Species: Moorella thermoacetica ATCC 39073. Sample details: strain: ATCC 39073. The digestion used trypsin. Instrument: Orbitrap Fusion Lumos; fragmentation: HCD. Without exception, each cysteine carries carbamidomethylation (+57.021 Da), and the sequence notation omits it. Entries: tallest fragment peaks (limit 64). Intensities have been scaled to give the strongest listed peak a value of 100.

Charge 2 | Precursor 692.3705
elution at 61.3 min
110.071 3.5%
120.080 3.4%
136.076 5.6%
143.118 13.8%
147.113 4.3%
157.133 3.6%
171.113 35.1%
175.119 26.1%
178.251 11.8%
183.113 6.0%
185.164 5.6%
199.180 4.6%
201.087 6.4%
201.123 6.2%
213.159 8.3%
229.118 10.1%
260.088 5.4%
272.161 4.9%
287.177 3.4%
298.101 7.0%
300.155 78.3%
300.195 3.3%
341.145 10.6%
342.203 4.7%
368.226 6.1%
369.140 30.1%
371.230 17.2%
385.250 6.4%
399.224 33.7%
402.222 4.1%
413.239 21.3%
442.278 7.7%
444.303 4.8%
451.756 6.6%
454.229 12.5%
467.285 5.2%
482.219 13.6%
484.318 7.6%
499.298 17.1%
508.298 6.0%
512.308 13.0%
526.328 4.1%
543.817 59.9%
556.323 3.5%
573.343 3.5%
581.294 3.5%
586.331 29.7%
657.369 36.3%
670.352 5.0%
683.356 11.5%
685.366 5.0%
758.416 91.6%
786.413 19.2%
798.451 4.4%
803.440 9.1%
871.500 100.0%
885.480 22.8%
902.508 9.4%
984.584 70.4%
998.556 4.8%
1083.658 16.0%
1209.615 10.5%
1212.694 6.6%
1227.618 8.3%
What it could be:
1) (pyro)-QADAIVTEEIRR (90%)
Modifications: cyclisation to pyroglutamate on the N-terminus; Chemical formula: C58H98N18O21; Calculated monoisotopic mass: 1382.7154 Da; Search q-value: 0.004; Measured neutral mass: 1382.726 Da
Annotation: y1 175.119, y3 444.303, y4 573.343, y6 803.440, y6++ 402.222, y7 902.508, y7++ 451.756, y8++ 508.298, y9++ 543.817, b3 298.101, b4 369.140, b5 482.219, b6 581.294, b11 1209.615, y4-NH3 556.323, y5-NH3 685.366, y6-NH3 786.413, y7-NH3 885.480, y8-NH3 998.556, y8-H2O++ 499.298, a4 341.145, a5 454.229, precursor-H2O++ 683.356
Likely interfering peptide: VAEVIITASGGPLR (2+, m/z 691.90): b2 171.113, b3 300.155, b4 399.224, y4 442.278, b5 512.308, y6 586.331, y7 657.369, y8 758.416, y9 871.500, y10 984.584, y11 1083.658, y12 1212.694